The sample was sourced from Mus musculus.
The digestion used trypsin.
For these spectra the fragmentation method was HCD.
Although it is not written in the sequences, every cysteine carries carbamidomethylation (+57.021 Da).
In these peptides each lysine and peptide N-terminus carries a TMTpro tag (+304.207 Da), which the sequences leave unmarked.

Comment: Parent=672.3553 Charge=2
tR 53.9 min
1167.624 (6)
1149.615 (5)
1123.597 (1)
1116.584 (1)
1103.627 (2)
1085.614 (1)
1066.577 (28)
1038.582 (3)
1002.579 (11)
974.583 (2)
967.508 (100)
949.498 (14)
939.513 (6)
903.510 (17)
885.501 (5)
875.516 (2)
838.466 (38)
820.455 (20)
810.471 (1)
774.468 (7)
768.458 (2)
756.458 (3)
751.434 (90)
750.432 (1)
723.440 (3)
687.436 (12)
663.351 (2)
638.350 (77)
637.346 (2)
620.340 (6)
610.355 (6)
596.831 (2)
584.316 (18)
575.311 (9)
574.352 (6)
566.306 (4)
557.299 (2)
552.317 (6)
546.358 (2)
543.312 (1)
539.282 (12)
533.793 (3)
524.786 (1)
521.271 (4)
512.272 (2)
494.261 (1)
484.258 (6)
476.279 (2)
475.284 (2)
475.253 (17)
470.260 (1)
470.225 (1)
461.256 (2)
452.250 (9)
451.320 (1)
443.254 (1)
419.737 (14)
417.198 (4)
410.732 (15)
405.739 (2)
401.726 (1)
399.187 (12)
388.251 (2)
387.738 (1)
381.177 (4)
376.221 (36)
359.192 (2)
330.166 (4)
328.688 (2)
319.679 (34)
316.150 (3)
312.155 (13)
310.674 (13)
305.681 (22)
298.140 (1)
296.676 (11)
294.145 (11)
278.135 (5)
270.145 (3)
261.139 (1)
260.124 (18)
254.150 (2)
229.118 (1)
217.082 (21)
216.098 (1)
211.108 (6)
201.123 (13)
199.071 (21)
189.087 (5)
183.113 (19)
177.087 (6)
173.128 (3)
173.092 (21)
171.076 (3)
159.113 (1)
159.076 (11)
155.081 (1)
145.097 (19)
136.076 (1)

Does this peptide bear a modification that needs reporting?
Yes. On the peptide: oxidation on M1.

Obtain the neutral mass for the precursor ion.
1342.696 Da, where the mass equals 2 times (m/z − 1.00728).

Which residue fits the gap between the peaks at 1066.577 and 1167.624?
Difference 101.047, in line with threonine (T) (residue mass 101.048).

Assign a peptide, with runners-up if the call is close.
M(+15.99)SVLSEVTAS (prob. 99%)

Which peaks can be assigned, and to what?
int TA-CO: 145.10
int TA-H2O: 155.08
y2-H2O: 159.08
int TA: 173.09
int LS-CO: 173.13
y2: 177.09
int LS-H2O: 183.11
int SE-CO: 189.09
int SE-H2O: 199.07
int LS: 201.12
int EV-H2O: 211.11
int SE: 217.08
int EV: 229.12
y3-H2O: 260.12
y3: 278.14
int SEV-H2O: 298.14
int LSE-H2O: 312.16
int SEV: 316.15
int LSE: 330.17
y4-H2O: 359.19
int SEVT: 417.20
b1: 452.25
b2-CH4SO: 475.28
b2-H2O: 521.27
b2: 539.28
b3-CH4SO: 574.35
a3: 610.36
b3-H2O: 620.34
b3: 638.35
prec-H2O++: 663.35
b4-CH4SO: 687.44
a4: 723.44
b4: 751.43
b5-CH4SO: 774.47
a5: 810.47
b5-H2O: 820.46
b5: 838.47
b6-CH4SO: 903.51
a6: 939.51
b6-H2O: 949.50
b6: 967.51
b7-CH4SO: 1002.58
a7: 1038.58
b7: 1066.58
b8-CH4SO: 1103.63
b8-H2O: 1149.62
b8: 1167.62

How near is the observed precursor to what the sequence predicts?
Expected m/z 672.3560; deviation -1.1 ppm.

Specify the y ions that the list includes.
y2 and y3.